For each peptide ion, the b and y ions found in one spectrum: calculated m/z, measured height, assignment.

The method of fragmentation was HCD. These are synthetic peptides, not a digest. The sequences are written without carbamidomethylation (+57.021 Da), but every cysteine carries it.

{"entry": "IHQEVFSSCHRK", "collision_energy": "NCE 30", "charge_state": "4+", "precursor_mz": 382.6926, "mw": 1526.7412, "msms": {"147.113": [91, "y1"], "220.640": [43, "y3++"], "251.150": [621, "b2"], "254.629": [51, "b4++"], "300.655": [140, "y4++"], "303.214": [122, "y2"], "344.171": [433, "y5++"], "379.209": [479, "b3"], "387.687": [999, "y6++"], "421.214": [16, "b7++"], "440.273": [260, "y3"], "461.219": [909, "b11+++"], "461.222": [909, "y7++"], "508.251": [721, "b4"], "600.303": [257, "y4"], "607.320": [113, "b5"], "687.336": [397, "y5"], "774.368": [325, "y6"], "921.436": [21, "y7"]}}

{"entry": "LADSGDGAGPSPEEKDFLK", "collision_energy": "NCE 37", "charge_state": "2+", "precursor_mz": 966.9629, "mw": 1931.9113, "msms": {"147.113": [620, "y1"], "185.128": [640, "b2"], "260.197": [378, "y2"], "300.155": [511, "b3"], "387.187": [117, "b4"], "407.265": [446, "y3"], "444.209": [34, "b5"], "522.292": [411, "y4"], "546.782": [45, "y9++"], "559.236": [97, "b6"], "595.309": [63, "y10++"], "616.257": [96, "b7"], "623.819": [165, "y11++"], "650.387": [539, "y5"], "687.294": [83, "b8"], "687.849": [95, "y13++"], "744.316": [56, "b9"], "779.430": [409, "y6"], "817.389": [37, "y16++"], "908.472": [107, "y7"], "910.421": [65, "y18++"], "1005.525": [999, "y8"], "1092.557": [226, "y9"], "1189.610": [471, "y10"], "1246.631": [772, "y11"], "1317.668": [141, "y12"], "1374.690": [264, "y13"], "1489.717": [61, "y14"], "1546.738": [51, "y15"]}}

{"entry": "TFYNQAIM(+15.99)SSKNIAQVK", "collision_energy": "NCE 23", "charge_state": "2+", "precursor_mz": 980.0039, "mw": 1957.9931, "msms": {"246.181": [470, "y2"], "374.240": [475, "y3"], "445.277": [502, "y4"], "654.288": [199, "b5"], "672.404": [175, "y6"], "725.325": [254, "b6"], "774.414": [652, "y14++"], "838.409": [192, "b7"], "855.946": [938, "y15++"], "857.417": [963, "b15++"], "906.951": [999, "b16++"], "974.563": [231, "y9"], "1121.598": [640, "y10"], "1234.682": [208, "y11"], "1305.719": [223, "y12"], "1401.647": [166, "b12"]}}

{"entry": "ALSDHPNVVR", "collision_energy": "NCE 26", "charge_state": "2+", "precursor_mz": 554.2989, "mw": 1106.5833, "msms": {"175.119": [137, "y1"], "185.128": [181, "b2"], "272.160": [29, "b3"], "274.187": [40, "y2"], "292.679": [9, "y5++"], "361.209": [382, "y6++"], "373.256": [11, "y3"], "387.187": [40, "b4"], "418.722": [127, "y7++"], "462.238": [769, "y8++"], "487.299": [44, "y4"], "518.780": [233, "y9++"], "524.246": [367, "b5"], "584.352": [999, "y5"], "621.299": [12, "b6"], "721.410": [225, "y6"], "735.342": [16, "b7"], "834.410": [45, "b8"], "836.437": [72, "y7"], "923.469": [317, "y8"], "933.479": [90, "b9"]}}

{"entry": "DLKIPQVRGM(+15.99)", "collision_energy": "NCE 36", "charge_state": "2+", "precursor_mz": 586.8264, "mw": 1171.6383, "msms": {"223.075": [6, "y2"], "229.118": [379, "b2"], "303.655": [6, "y5++"], "352.181": [130, "y6++"], "357.213": [161, "b3"], "379.176": [12, "y3"], "408.723": [17, "y7++"], "470.297": [402, "b4"], "472.771": [49, "y8++"], "478.244": [36, "y4"], "529.313": [20, "y9++"], "606.303": [29, "y5"], "703.356": [999, "y6"], "816.440": [134, "y7"], "944.535": [22, "y8"]}}

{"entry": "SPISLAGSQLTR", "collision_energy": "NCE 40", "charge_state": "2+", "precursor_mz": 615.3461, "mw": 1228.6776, "msms": {"175.119": [999, "y1"], "185.092": [723, "b2"], "276.167": [80, "y2"], "298.176": [299, "b3"], "385.208": [173, "b4"], "389.251": [38, "y3"], "604.341": [62, "y5"], "661.363": [426, "y6"], "732.400": [576, "y7"], "845.484": [190, "y8"], "932.516": [700, "y9"], "1045.600": [133, "y10"]}}

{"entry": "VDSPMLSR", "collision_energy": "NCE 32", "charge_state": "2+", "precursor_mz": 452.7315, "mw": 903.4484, "msms": {"175.119": [260, "y1"], "215.103": [400, "b2"], "253.641": [9, "y4++"], "262.151": [98, "y2"], "302.135": [39, "b3"], "302.168": [370, "y5++"], "345.684": [58, "y6++"], "375.235": [214, "y3"], "506.276": [293, "y4"], "603.328": [556, "y5"], "690.360": [999, "y6"], "805.387": [376, "y7"]}}

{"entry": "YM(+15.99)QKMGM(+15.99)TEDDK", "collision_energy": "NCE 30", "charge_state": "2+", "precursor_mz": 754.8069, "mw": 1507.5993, "msms": {"147.113": [332, "y1"], "262.140": [999, "y2"], "311.106": [546, "b2"], "377.167": [340, "y3"], "439.165": [111, "b3"], "607.257": [152, "y5"], "673.275": [397, "y11++"], "698.300": [143, "b5"], "754.292": [996, "y6"], "811.314": [601, "y7"], "942.354": [747, "y8"], "1070.449": [376, "y9"], "1198.508": [414, "y10"], "1247.474": [103, "b10"]}}

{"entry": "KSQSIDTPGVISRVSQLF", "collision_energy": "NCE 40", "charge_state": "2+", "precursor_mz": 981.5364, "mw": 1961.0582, "msms": {"166.086": [97, "y1"], "216.134": [95, "b2"], "344.193": [112, "b3"], "431.225": [102, "b4"], "544.309": [96, "b5"], "659.336": [128, "b6"], "749.430": [58, "y6"], "760.384": [57, "b7"], "836.462": [159, "y7"], "949.547": [166, "y8"], "1013.526": [26, "b10"], "1048.615": [46, "y9"], "1105.636": [142, "y10"], "1126.610": [29, "b11"], "1202.689": [999, "y11"], "1303.737": [444, "y12"], "1418.764": [195, "y13"], "1531.848": [29, "y14"]}}

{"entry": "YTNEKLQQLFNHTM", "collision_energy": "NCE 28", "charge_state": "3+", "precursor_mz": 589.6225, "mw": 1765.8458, "msms": {"150.058": [60, "y1"], "251.106": [97, "y2"], "265.118": [471, "b2"], "325.142": [28, "y5++"], "379.161": [17, "b3"], "381.684": [18, "y6++"], "388.165": [106, "y3"], "439.224": [40, "b7++"], "502.208": [161, "y4"], "503.254": [88, "b8++"], "508.204": [42, "b4"], "559.796": [36, "b9++"], "630.332": [132, "y10++"], "636.299": [19, "b5"], "649.276": [335, "y5"], "690.351": [18, "b11++"], "694.853": [125, "y11++"], "749.383": [45, "b6"], "751.875": [999, "y12++"], "758.881": [30, "b12++"], "762.360": [204, "y6"], "802.398": [638, "y13++"], "809.405": [29, "b13++"], "877.441": [62, "b7"], "890.419": [94, "y7"], "1005.500": [51, "b8"], "1018.477": [47, "y8"], "1118.584": [17, "b9"], "1131.562": [50, "y9"]}}

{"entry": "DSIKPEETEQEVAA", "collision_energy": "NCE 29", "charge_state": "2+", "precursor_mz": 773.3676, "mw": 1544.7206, "msms": {"161.092": [325, "y2"], "203.066": [101, "b2"], "260.160": [108, "y3"], "316.150": [113, "b3"], "444.245": [83, "b4"], "450.719": [76, "b8++"], "515.240": [237, "b9++"], "517.262": [22, "y5"], "579.270": [421, "b10++"], "643.791": [999, "b11++"], "670.341": [100, "b6"], "693.325": [45, "b12++"], "728.844": [14, "b13++"], "799.383": [335, "b7"], "900.431": [321, "b8"], "1029.474": [555, "b9"], "1102.490": [14, "y10"], "1157.532": [212, "b10"], "1286.575": [466, "b11"], "1385.643": [44, "b12"]}}

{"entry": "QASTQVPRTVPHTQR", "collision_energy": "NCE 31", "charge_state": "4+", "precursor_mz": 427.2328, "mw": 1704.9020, "msms": {"175.119": [266, "y1"], "200.103": [33, "b2"], "271.146": [83, "y4++"], "303.178": [126, "y2"], "319.672": [297, "y5++"], "364.540": [147, "y9+++"], "397.563": [209, "y10+++"], "404.225": [699, "y3"], "434.902": [264, "b12+++"], "440.249": [170, "y11+++"], "468.585": [37, "b13+++"], "473.932": [205, "y12+++"], "485.259": [71, "b9++"], "502.943": [137, "y13+++"], "541.284": [279, "y4"], "546.307": [999, "y9++"], "595.841": [484, "y10++"], "638.337": [537, "y5"], "651.849": [184, "b12++"], "659.871": [552, "y11++"], "710.394": [163, "y12++"], "753.910": [67, "y13++"], "838.453": [27, "y7"]}}

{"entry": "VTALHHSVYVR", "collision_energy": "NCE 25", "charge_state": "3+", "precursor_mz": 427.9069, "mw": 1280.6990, "msms": {"175.119": [30, "y1"], "201.123": [122, "b2"], "219.129": [1, "y3++"], "272.160": [6, "b3"], "274.187": [8, "y2"], "312.179": [2, "y5++"], "330.185": [5, "b6++"], "373.701": [9, "b7++"], "380.709": [70, "y6++"], "385.245": [2, "b4"], "423.235": [42, "b8++"], "437.251": [48, "y3"], "449.238": [294, "y7++"], "504.767": [2, "b9++"], "505.780": [122, "y8++"], "522.303": [5, "b5"], "536.319": [31, "y4"], "541.299": [694, "y9++"], "591.823": [999, "y10++"], "623.351": [132, "y5"], "659.362": [4, "b6"], "746.394": [3, "b7"], "760.410": [171, "y6"], "845.463": [1, "b8"], "897.469": [25, "y7"], "1008.526": [5, "b9"], "1010.553": [3, "y8"]}}